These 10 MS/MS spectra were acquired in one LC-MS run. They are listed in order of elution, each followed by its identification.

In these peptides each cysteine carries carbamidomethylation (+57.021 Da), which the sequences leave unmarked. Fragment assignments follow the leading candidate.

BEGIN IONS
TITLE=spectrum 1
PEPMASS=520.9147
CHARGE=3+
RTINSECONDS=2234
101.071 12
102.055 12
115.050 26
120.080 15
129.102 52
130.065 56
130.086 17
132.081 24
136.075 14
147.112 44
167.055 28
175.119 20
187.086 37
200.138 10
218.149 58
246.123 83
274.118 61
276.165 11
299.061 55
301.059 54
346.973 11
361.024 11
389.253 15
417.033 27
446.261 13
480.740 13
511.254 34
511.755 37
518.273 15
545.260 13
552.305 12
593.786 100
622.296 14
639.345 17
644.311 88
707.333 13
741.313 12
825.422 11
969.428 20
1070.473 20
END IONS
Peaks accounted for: 147.112 y1 | 218.149 y2 | 446.261 y4 | 480.740 y8++ | 545.260 y9++ | 593.786 y10++ | 644.311 y11++ | 274.118 b2 | 129.102 y1-H2O | 130.086 y1-NH3 | 200.138 y2-H2O | 246.123 a2 | 741.313 int(PENRED) | 102.055 imm(E)
Suggested sequence: SWTPENREDVEAK (confident)
Formula: C66H101N19O25; Error: +0.4 ppm; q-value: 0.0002; Order not shown by the fragments: S1-W2, N6-D9, V10-E11

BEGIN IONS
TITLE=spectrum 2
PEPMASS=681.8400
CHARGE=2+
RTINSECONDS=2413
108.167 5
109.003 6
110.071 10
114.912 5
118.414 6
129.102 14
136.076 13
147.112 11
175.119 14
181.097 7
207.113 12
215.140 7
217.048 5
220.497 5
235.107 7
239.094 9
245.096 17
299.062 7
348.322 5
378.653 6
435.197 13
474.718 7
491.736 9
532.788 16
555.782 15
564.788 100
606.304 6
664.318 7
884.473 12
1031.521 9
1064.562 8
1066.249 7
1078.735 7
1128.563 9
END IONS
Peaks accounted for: 147.112 y1 | 884.473 y8 | 1031.521 y9 | 1128.563 y10 | 564.788 y10++ | 235.107 b2 | 129.102 y1-H2O | 532.788 y10-CH4SO++ | 555.782 y10-H2O++ | 207.113 a2 | 245.096 int(PM(+15.99)) | 110.071 imm(H) | 136.076 imm(Y)
Suggested sequence: YAPM(+15.99)TSGEHLLK (fairly confident)
Formula: C60H95N15O19S; Error: +0.4 ppm; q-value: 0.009; Order not shown by the fragments: Y1-A2, T5-L11

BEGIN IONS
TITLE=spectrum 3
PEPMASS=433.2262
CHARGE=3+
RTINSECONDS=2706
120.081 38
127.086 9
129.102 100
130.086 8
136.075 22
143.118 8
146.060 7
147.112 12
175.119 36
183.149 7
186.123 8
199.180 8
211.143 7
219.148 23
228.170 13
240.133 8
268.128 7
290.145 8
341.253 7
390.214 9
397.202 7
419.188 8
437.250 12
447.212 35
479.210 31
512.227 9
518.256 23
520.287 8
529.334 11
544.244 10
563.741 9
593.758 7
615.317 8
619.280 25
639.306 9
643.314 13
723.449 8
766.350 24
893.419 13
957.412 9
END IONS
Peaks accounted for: 175.119 y1 | 437.250 y3 | 957.412 y7 | 479.210 y7++ | 228.170 b2 | 341.253 b3 | 520.287 y4-CH4SO | 893.419 y7-CH4SO | 447.212 y7-CH4SO++ | 211.143 b2-NH3 | 136.075 imm(Y)
Suggested sequence: VKIPEM(+15.99)M(+15.99)YVR (fairly confident)
Formula: C57H96N14O16S2; Error: -0.2 ppm; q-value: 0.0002; Order not shown by the fragments: V1-K2, P4-M7, Y8-V9

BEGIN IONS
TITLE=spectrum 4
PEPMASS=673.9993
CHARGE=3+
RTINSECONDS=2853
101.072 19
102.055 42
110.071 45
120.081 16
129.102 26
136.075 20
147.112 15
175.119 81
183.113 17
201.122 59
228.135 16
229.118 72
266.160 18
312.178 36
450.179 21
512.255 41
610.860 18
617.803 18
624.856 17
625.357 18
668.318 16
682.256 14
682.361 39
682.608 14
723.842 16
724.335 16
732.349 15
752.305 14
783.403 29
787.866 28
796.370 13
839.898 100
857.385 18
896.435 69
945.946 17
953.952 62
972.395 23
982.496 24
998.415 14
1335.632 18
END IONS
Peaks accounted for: 175.119 y1 | 312.178 y2 | 512.255 y4 | 682.361 y6 | 783.403 y7 | 982.496 y9 | 617.803 y11++ | 1335.632 y12 | 668.318 y12++ | 732.349 y13++ | 796.370 y14++ | 839.898 y15++ | 896.435 y16++ | 953.952 y17++ | 229.118 b2 | 723.842 y13-NH3++ | 787.866 y14-NH3++ | 201.122 a2 | 101.072 imm(Q) | 102.055 imm(E) | 110.071 imm(H)
Suggested sequence: IDLSQQTHDQATGIAEHR (confident)
Formula: C83H134N28O31; Error: -0.4 ppm; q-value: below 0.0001; Order not shown by the fragments: H8-D9, Q10-A11, G13-I14, A15-E16

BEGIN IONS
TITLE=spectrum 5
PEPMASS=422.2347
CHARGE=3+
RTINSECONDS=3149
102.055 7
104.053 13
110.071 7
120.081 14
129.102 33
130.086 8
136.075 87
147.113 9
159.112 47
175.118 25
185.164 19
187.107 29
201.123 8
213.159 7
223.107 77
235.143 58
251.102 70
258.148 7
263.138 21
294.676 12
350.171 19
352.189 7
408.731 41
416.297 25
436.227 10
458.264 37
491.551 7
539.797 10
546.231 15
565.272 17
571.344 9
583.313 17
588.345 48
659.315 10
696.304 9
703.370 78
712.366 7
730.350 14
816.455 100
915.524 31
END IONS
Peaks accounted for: 175.118 y1 | 416.297 y3 | 588.345 y5 | 294.676 y5++ | 703.370 y6 | 352.189 y6++ | 816.455 y7 | 408.731 y7++ | 915.524 y8 | 458.264 y8++ | 539.797 y9++ | 583.313 y10++ | 187.107 b2 | 350.171 b3 | 159.112 a2 | 185.164 int(VL-CO) | 213.159 int(VL) | 223.107 int(SY-CO) | 235.143 int(YV-CO) | 251.102 int(SY) | 263.138 int(YV) | 136.075 imm(Y)
Suggested sequence: VSYVLDGDKIR (confident)
Formula: C56H93N15O18; Error: -0.0 ppm; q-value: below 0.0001; Order not shown by the fragments: G7-D8, K9-I10

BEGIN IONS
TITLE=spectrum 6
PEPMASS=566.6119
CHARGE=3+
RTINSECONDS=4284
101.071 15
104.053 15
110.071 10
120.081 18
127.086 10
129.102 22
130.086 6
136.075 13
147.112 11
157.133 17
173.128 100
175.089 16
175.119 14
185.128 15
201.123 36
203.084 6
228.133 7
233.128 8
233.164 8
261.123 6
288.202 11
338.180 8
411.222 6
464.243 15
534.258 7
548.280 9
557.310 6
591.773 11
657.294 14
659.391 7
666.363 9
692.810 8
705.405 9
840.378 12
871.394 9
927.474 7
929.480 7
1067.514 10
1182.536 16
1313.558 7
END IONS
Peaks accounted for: 147.112 y1 | 411.222 y3 | 548.280 y4 | 840.378 y6 | 1067.514 y9 | 534.258 y9++ | 1182.536 y10 | 591.773 y10++ | 657.294 y11++ | 692.810 y12++ | 201.123 b2 | 129.102 y1-H2O | 130.086 y1-NH3 | 173.128 a2 | 157.133 int(IA-CO) | 175.089 int(AM-CO) | 185.128 int(IA) | 203.084 int(AM) | 228.133 int(GGL) | 104.053 imm(M) | 110.071 imm(H) | 136.075 imm(Y)
Suggested sequence: TVIAMDGGLYEHYTK (confident)
Formula: C76H116N18O24S; Error: +0.5 ppm; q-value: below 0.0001; Order not shown by the fragments: T1-V2, G7-L9, Y10-E11, Y13-T14

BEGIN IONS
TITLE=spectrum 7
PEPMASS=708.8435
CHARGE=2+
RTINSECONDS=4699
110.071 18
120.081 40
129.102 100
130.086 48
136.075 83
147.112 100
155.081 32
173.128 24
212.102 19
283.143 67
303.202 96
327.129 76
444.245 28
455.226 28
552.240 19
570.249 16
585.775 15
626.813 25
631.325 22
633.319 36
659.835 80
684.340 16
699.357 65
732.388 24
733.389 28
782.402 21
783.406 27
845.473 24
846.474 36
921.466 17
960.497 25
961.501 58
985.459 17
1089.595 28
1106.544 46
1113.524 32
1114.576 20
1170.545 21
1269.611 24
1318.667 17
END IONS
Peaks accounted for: 147.112 y1 | 921.466 y8 | 1106.544 y11 | 129.102 y1-H2O | 130.086 y1-NH3 | 283.143 a2 | 120.081 imm(F) | 136.075 imm(Y)
Suggested sequence: YFGGAFQDAIEAK (fairly confident); else PNDKDGVSAEGAGAK picked at isotope +1 (doubtful)
Formula: C66H93N15O20; Error: +0.2 ppm; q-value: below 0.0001; Order not shown by the fragments: Y1-F2, G3-A5, F6-A12

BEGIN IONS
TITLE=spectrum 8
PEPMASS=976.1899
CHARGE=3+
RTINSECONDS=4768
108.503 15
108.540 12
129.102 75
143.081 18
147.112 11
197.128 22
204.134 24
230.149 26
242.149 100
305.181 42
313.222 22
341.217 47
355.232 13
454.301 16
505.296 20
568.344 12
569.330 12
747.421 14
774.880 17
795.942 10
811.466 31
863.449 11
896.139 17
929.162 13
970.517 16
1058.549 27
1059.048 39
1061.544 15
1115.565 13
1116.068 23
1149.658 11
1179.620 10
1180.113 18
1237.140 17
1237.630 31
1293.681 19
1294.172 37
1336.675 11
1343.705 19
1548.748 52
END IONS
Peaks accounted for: 147.112 y1 | 204.134 y2 | 305.181 y3 | 505.296 y5 | 747.421 y7 | 1061.544 y10 | 1336.675 y12 | 1548.748 y14 | 774.880 y14++ | 1058.549 y19++ | 1115.565 y20++ | 1179.620 y21++ | 1237.140 y22++ | 1293.681 y23++ | 143.081 b2 | 242.149 b3 | 341.217 b4 | 454.301 b5 | 569.330 b6 | 811.466 b8 | 1149.658 b11 | 795.942 b15++ | 129.102 y1-H2O | 313.222 a4 | 970.517 precursor-NH3+++ | 230.149 int(TK) | 568.344 int(PQLTK) | 1059.048 y19++ isotope | 1116.068 y20++ isotope | 1180.113 y21++ isotope
Suggested sequence: AAVVLDKNPQLTKPDFQAQDLESITGK (confident)
Formula: C129H212N34O43; Error: +1.1 ppm; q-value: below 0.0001; Order not shown by the fragments: P9-L11, T12-K13, P14-D15, F16-Q17, A18-D20, L21-E22, S23-I24

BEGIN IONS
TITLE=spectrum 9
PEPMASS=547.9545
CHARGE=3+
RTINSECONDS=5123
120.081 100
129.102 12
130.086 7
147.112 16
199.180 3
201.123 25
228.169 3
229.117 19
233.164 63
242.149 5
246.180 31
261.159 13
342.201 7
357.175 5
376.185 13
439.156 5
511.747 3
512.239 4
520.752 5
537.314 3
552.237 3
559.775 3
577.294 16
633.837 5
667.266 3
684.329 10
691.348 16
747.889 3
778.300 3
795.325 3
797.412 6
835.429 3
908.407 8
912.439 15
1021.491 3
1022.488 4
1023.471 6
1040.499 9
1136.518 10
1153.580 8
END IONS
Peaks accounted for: 147.112 y1 | 246.180 y2 | 684.329 y6 | 797.412 y7 | 912.439 y8 | 1040.499 y9 | 520.752 y9++ | 1153.580 y10 | 577.294 y10++ | 633.837 y11++ | 691.348 y12++ | 747.889 y13++ | 261.159 b2 | 376.185 b3 | 129.102 y1-H2O | 130.086 y1-NH3 | 228.169 y2-H2O | 1022.488 y9-H2O | 1023.471 y9-NH3 | 511.747 y9-H2O++ | 512.239 y9-NH3++ | 233.164 a2 | 201.123 int(LD-CO) | 229.117 int(LD) | 242.149 int(LQ) | 342.201 int(LDI) | 357.175 int(LQD) | 439.156 int(HGED) | 120.081 imm(F)
Suggested sequence: FLDILQDLHGEDVK (confident)
Formula: C74H116N18O24; Error: +0.4 ppm; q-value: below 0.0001; Order not shown by the fragments: H9-D12

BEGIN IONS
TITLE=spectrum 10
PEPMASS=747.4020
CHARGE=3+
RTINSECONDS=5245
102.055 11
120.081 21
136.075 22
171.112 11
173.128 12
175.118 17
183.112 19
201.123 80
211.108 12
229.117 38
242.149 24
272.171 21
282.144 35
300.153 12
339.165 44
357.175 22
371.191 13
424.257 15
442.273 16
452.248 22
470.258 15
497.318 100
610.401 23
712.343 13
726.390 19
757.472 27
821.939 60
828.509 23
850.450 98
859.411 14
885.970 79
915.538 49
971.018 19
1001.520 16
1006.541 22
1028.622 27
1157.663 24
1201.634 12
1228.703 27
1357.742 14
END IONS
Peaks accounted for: 175.118 y1 | 272.171 y2 | 497.318 y4 | 610.401 y5 | 757.472 y6 | 828.509 y7 | 915.538 y8 | 1028.622 y9 | 1157.663 y10 | 1228.703 y11 | 1357.742 y12 | 821.939 y15++ | 850.450 y16++ | 885.970 y17++ | 971.018 y19++ | 1006.541 y20++ | 229.117 b2 | 300.153 b3 | 357.175 b4 | 470.258 b5 | 211.108 b2-H2O | 282.144 b3-H2O | 339.165 b4-H2O | 452.248 b5-H2O | 102.055 a1 | 201.123 a2 | 171.112 int(VA) | 242.149 int(AGL) | 120.081 imm(F)
Suggested sequence: EVAGLAGPSTEAELSAFIPKPR (confident)
Formula: C100H162N26O32; Error: -0.3 ppm; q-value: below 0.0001; Order not shown by the fragments: E1-V2, P8-T10, P19-K20

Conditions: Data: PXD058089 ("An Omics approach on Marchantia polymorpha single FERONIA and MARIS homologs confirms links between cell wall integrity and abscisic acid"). This one is from Marchantia polymorpha. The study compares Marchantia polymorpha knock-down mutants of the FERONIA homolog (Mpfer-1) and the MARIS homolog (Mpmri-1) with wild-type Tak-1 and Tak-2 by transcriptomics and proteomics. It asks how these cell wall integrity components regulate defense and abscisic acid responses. Sample conditions: run type: fraction series; material: thallus with rhizoids; pooled conditions: Tak-1, Tak-2, Mpfer-1, Mpmri-1; extract: strong cation exchange fractionation; fraction: SCX fraction 8. The enzyme used for digestion was trypsin. Spectra were acquired by HCD fragmentation; the instrument was Q Exactive Plus.